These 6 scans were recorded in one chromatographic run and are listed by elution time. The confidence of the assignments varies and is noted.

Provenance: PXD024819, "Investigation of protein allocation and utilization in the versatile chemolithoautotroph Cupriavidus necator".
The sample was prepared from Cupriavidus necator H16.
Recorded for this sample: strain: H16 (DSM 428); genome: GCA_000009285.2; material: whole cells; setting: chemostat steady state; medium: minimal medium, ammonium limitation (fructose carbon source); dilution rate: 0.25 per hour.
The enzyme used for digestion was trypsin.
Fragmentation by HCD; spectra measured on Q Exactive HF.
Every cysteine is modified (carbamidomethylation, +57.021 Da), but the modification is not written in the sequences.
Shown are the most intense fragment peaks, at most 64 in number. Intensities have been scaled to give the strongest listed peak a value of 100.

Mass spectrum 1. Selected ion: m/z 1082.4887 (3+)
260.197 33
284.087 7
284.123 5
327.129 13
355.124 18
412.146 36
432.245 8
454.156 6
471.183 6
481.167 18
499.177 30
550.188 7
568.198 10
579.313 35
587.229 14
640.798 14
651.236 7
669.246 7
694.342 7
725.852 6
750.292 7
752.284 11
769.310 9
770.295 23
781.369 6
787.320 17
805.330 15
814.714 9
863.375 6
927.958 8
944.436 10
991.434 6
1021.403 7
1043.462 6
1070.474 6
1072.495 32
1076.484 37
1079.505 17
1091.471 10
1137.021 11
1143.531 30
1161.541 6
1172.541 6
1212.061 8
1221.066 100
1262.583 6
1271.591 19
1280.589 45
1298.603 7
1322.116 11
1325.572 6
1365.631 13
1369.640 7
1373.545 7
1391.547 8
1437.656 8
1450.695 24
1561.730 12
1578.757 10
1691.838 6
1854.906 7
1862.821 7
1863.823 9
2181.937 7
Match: QN[Deamidated]GAGSSTTPADSTDYIQGIHAGASYDFGDLK
Probability: 99%
Alternatives: n/a
Explained intensity: 77%
Order not fixed by the main ion series: Q1-A4, G5-S6, S13-D15, G19-I20, G23-A24, S25-Y26, G29-D30, L31-K32
Interpreted peaks:
- y2, 260.197
- b3-NH3, 284.087
- int(PAD), 284.123
- b4-NH3, 355.124
- b5-NH3, 412.146
- y4, 432.245
- b6-NH3, 499.177
- y5, 579.313
- int(PADSTD), 587.229
- y12 2+, 640.798
- y6, 694.342
- y14 2+, 725.852
- y15-NH3 2+, 781.369
- b9-H2O, 787.320
- b9, 805.330
- y17 2+, 927.958
- y8, 944.436
- b21-NH3 2+, 1043.462
- y10, 1072.495
- precursor-H2O 3+, 1076.484
- y20 2+, 1079.505
- y21 2+, 1137.021
- y11, 1143.531
- y22 2+, 1172.541
- y23-H2O 2+, 1212.061
- y23 2+, 1221.066
- y12-H2O, 1262.583
- y24 2+, 1271.591
- y12, 1280.589
- y25 2+, 1322.116
- b27-NH3 2+, 1325.572
- y26 2+, 1365.631
- b15-H2O, 1373.545
- b15, 1391.547
- y28 2+, 1437.656
- y14, 1450.695
- y15-NH3, 1561.730
- y15, 1578.757
- y16, 1691.838
- y17, 1854.906

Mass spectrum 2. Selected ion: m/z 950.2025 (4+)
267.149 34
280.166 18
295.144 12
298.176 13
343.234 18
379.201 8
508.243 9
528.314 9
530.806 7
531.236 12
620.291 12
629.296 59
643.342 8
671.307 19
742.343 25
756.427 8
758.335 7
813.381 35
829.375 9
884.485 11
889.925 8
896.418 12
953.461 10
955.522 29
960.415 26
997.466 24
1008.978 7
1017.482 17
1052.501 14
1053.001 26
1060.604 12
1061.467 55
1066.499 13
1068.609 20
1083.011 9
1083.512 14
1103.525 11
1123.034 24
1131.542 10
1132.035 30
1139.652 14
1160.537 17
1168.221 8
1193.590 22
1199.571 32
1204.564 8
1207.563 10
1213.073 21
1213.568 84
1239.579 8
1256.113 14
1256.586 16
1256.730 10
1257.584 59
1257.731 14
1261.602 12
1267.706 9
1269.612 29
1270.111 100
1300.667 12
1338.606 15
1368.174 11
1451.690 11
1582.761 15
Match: FFN[Deamidated]FLSRPEIQSDWHQATGYLPVTM[Oxidation]AAYEMTK picked at isotope +2
Probability: 70%
Alternatives: FFNFLSRPEIQ[Deamidated]SDWHQATGYLPVTM[Oxidation]AAYEMTK picked at isotope +2 (15%)
Organism: Cupriavidus necator
Interpreted peaks (best match):
- a2, 267.149
- int(PVT-H2O), 280.166
- b2, 295.144
- int(PVT), 298.176
- y3, 379.201
- y4, 508.243
- y9 2+, 531.236
- y11-H2O 2+, 620.291
- y11 2+, 629.296
- y5, 671.307
- y6, 742.343
- y7, 813.381
- y8-CH4SO, 896.418
- b15 2+, 953.461
- y8, 960.415
- y9-CH4SO, 997.466
- b16-NH3 2+, 1008.978
- b16 2+, 1017.482
- b17 2+, 1053.001
- y9, 1061.467
- b18 2+, 1103.525
- b19-H2O 2+, 1123.034
- b19 2+, 1132.035
- y10, 1160.537
- y11-CH4SO, 1193.590
- b20-H2O 2+, 1204.564
- b20 2+, 1213.568
- y11-H2O, 1239.579
- y11, 1257.584
- b21-NH3 2+, 1261.602
- b21 2+, 1270.111
- b23 2+, 1368.174
- b13, 1582.761

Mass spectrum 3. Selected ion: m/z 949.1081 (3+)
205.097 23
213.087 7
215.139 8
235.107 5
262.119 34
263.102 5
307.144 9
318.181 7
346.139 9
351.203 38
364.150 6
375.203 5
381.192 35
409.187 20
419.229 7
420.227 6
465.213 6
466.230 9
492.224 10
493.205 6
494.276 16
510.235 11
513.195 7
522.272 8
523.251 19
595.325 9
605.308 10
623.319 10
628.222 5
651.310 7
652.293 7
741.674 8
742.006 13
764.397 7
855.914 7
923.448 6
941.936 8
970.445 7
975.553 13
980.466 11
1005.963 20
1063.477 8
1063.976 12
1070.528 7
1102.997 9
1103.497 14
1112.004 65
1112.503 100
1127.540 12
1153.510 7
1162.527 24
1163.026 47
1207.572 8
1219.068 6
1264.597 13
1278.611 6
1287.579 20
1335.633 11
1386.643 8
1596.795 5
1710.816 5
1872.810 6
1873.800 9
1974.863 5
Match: GFGFITPDAGGN[Deamidated]DLFAHFSEIQGN[Deamidated]GFK
Probability: 95%
Alternatives: n/a
Explained intensity: 78%
Organism: Cupriavidus necator
Order not fixed by the main ion series: G1-F2, G11-N12, D13-F15, S19-E20, G25-K27
Interpreted peaks:
- b2, 205.097
- int(PD), 213.087
- int(IT), 215.139
- int(FS), 235.107
- b3, 262.119
- int(GFI), 318.181
- int(FSE-H2O), 346.139
- y3, 351.203
- int(FSE), 364.150
- a4, 381.192
- b4, 409.187
- int(GFIT), 419.229
- y4, 466.230
- a5, 494.276
- int(PDAGGN[Deamidated]), 513.195
- b5, 522.272
- y5, 523.251
- a6, 595.325
- b6-H2O, 605.308
- b6, 623.319
- y6, 651.310
- y7, 764.397
- y15 2+, 855.914
- y17 2+, 941.936
- y18 2+, 970.445
- y9, 980.466
- y19 2+, 1005.963
- y20 2+, 1063.477
- y20 2+ M+1, 1063.976
- y21-H2O 2+, 1102.997
- y21-NH3 2+, 1103.497
- y21 2+, 1112.004
- y21 2+ M+1, 1112.503
- y10, 1127.540
- y22 2+, 1162.527
- y22 2+ M+1, 1163.026
- y23 2+, 1219.068
- y11, 1264.597
- y12, 1335.633
- y15, 1710.816

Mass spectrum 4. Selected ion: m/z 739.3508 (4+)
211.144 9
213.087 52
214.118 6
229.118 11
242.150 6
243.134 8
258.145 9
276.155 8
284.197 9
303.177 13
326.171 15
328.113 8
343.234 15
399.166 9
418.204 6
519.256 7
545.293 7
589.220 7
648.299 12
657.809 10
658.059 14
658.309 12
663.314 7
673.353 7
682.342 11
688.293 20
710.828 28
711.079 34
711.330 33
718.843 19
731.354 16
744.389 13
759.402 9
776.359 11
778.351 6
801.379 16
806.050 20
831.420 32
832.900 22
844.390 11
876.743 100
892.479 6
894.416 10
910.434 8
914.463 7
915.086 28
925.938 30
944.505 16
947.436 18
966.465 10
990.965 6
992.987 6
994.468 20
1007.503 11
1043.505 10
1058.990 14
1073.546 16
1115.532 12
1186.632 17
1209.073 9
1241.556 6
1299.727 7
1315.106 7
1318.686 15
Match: LPDPDWLEHWLDEQIRFDEGWEK picked at isotope +1
Probability: 99%
Alternatives: n/a
Explained intensity: 65%
Organism: Cupriavidus necator
Order not fixed by the main ion series: E13-D18, G20-W21, E22-K23
Interpreted peaks:
- b2, 211.144
- int(PD), 213.087
- int(LD), 229.118
- int(QI), 242.150
- int(LE), 243.134
- y2-H2O, 258.145
- y2, 276.155
- b3, 326.171
- int(DPD), 328.113
- int(PDW), 399.166
- y4, 519.256
- y5, 648.299
- y20 4+, 657.809
- y20 4+ M+1, 658.059
- y20 4+ M+2, 658.309
- y15 3+, 663.314
- y22 4+, 710.828
- y22 4+ M+1, 711.079
- y22 4+ M+2, 711.330
- y11 2+, 718.843
- y12 2+, 776.359
- int(PDWLEH), 778.351
- y18 3+, 806.050
- y13 2+, 832.900
- y19 3+, 844.390
- y20 3+, 876.743
- y21 3+, 915.086
- y14 2+, 925.938
- y22 3+, 947.436
- b8, 966.465
- y15 2+, 994.468
- y16 2+, 1058.990
- y17 2+, 1115.532
- b19-H2O 2+, 1209.073

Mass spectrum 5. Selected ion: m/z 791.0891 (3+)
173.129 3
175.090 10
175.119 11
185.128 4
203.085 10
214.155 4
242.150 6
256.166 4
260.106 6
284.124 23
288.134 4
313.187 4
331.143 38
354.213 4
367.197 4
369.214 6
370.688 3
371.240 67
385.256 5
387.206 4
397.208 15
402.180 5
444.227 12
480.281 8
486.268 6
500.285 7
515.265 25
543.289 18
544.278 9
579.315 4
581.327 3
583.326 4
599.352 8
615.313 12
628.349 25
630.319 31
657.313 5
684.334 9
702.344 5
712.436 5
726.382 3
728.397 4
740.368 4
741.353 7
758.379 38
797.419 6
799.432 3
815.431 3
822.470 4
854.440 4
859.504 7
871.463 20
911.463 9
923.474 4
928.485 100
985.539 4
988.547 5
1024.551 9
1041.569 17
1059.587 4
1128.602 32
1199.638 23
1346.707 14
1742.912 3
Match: AMQIALPADLFASLGIQSGDPVR picked at isotope +1
Probability: 99%
Alternatives: n/a
Explained intensity: 82%
Organism: Cupriavidus necator
Order not fixed by the main ion series: A1-M2, P7-D9, P21-V22
Interpreted peaks:
- a2, 175.090
- y1, 175.119
- int(IA), 185.128
- b2, 203.085
- int(QI-CO), 214.155
- int(QI), 242.150
- int(MQ), 260.106
- int(PAD), 284.124
- int(QIA), 313.187
- b3, 331.143
- y3-NH3, 354.213
- y7-H2O 2+, 370.688
- y3, 371.240
- int(LPAD), 397.208
- b4, 444.227
- y4, 486.268
- b5, 515.265
- y5, 543.289
- int(PADLF), 544.278
- int(PADLFA), 615.313
- b6, 628.349
- y6, 630.319
- y7-H2O, 740.368
- y7-NH3, 741.353
- y7, 758.379
- y8-NH3, 854.440
- y8, 871.463
- b9, 911.463
- y9, 928.485
- b10, 1024.551
- y10, 1041.569
- y11, 1128.602
- y12, 1199.638
- y13, 1346.707
- y17, 1742.912

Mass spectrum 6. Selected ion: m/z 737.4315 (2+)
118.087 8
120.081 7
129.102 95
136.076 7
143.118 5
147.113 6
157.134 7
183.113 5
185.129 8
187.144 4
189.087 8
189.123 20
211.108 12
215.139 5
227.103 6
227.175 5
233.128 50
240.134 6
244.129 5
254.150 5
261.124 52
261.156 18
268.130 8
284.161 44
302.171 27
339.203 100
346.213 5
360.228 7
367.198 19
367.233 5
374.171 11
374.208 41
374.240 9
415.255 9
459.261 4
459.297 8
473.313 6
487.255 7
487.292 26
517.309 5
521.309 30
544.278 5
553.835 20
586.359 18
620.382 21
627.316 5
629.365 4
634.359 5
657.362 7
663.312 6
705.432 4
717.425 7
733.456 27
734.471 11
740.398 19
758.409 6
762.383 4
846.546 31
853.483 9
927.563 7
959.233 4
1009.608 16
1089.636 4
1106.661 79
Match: STILPEFIGLTIAV
Probability: 65%
Alternatives: n/a
Interpreted peaks:
- y1, 118.087
- immonium F, 120.081
- b2, 189.087
- y2, 189.123
- b3-H2O, 284.161
- b3, 302.171
- b4, 415.255